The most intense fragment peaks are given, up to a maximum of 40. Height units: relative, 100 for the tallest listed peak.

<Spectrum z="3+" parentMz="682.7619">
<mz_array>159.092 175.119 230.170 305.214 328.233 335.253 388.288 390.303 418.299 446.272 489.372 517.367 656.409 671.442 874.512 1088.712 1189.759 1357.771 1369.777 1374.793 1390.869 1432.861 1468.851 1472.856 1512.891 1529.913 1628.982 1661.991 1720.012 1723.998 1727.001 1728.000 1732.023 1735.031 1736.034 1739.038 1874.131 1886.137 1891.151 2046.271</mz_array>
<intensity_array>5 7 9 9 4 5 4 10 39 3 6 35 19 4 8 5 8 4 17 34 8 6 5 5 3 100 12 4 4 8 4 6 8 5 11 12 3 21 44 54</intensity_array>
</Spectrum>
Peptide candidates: {"[TMTpro]-LVPGWTK[TMTpro]PITIGR": 0.99}
PTMs: a TMTpro tag on the N-terminus and a TMTpro tag on K7 | Formula: C84[13C]14H162N20[15N]4O22 | Calculated mass: 2045.2647 Da | Share of listed intensity explained: 61% | Backbone bonds with an ion: 9 of 12 | From protein: Isocitrate dehydrogenase [NADP], mitochondrial (IDH2, P48735) | Position in protein: 160-172 | Species: Homo sapiens
Labelled peaks: imm W at 159.09; y(1) at 175.12; tag ion at 305.21; a(1) at 390.30; b(1) at 418.30; y(4) at 446.27; a(2) at 489.37; b(2) at 517.37; y(6) at 656.41; b(4) at 671.44; int(PGWTK[TMTpro]) at 874.51; y(7) at 1088.71; y(8) at 1189.76; b(7) at 1390.87; y(10) at 1432.86; y(11)-NH3 at 1512.89; y(11) at 1529.91; y(12) at 1628.98; precursor at 2046.27

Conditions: Species of origin: Homo sapiens. Conditions of this sample: material: left ventricular myocardium. Enzyme: trypsin. The mass spectrometer was Q Exactive HF-X. Fragment peaks have been charge-reduced to 1+ wherever their charge could be determined.